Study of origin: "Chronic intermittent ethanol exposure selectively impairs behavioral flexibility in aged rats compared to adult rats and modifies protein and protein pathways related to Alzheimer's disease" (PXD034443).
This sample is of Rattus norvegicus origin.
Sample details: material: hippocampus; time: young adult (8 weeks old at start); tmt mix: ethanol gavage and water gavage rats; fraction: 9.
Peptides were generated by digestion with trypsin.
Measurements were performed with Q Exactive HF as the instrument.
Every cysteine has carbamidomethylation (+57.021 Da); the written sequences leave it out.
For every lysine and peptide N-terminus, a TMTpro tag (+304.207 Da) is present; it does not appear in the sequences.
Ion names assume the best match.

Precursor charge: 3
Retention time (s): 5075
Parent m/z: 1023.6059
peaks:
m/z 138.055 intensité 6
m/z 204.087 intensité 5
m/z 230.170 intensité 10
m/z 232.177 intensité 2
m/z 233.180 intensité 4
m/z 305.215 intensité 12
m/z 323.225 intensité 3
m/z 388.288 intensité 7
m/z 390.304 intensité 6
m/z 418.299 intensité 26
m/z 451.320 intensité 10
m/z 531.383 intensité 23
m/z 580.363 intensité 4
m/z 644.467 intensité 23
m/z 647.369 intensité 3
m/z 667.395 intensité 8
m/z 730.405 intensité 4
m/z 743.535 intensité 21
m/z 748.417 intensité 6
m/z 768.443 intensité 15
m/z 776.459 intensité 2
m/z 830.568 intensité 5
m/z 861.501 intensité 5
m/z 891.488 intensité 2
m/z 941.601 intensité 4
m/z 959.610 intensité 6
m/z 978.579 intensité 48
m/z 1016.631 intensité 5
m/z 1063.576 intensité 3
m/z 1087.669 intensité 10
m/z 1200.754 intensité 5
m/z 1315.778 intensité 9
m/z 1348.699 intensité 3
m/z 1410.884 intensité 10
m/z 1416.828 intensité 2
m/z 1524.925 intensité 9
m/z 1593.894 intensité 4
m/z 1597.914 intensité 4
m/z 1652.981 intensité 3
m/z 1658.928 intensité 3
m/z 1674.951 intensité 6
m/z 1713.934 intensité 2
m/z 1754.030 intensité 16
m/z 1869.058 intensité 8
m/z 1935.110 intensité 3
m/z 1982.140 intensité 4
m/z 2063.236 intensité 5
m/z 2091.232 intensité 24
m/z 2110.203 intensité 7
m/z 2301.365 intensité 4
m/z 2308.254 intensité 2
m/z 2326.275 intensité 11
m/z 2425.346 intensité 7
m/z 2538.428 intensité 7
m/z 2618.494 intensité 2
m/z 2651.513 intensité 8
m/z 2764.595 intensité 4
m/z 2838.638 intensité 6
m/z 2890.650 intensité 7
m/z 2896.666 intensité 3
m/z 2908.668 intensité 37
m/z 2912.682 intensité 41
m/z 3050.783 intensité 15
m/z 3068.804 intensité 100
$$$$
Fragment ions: {"y1 +K": 451.32, "y2 +E": 580.36, "y3 +S": 667.40, "y4 +T": 768.44, "y6 +PI": 978.58, "y7 +K": 1410.88, "y8 +N": 1524.93, "y9 +Q": 1652.98, "y10 +T": 1754.03, "y11 +D": 1869.06, "y12 +I": 1982.14, "y14 +GA": 2110.20, "y16 +SE": 2326.28, "y17 +V": 2425.35, "y18 +I": 2538.43, "y19 +I": 2651.51, "b1 +I": 418.30, "b2 +I": 531.38, "b3 +I": 644.47, "b4 +V": 743.54, "b5 +S": 830.57, "b6 +E": 959.61, "b7 +G": 1016.63, "b8 +A": 1087.67, "b9 +I": 1200.75, "b10 +D": 1315.78, "b11 +T": 1416.83, "b13 +QN": 1658.93, "b14 +K": 2091.23, "b16 +PI": 2301.37, "b19 +TSE": 2618.49, "y16-18": 2308.25, "b6-18": 941.60, "a1": 390.30, "a14": 2063.24, "p": 3068.80, "int. TQNK": 776.46, "intact tag": 305.22}
Leading candidate: IIIVSEGAIDTQNKPITSEK, very strong
Modified residues: only the fixed ones | Elemental formula: C118[13C]21H237N27[15N]6O42 | Backbone bonds with an ion: 18 of 19 | Source protein: ATP-dependent 6-phosphofructokinase, platelet type (Pfkp, P47860) | Precursor neutral mass: 3067.796 Da | Cleavage: one end was not made by the enzyme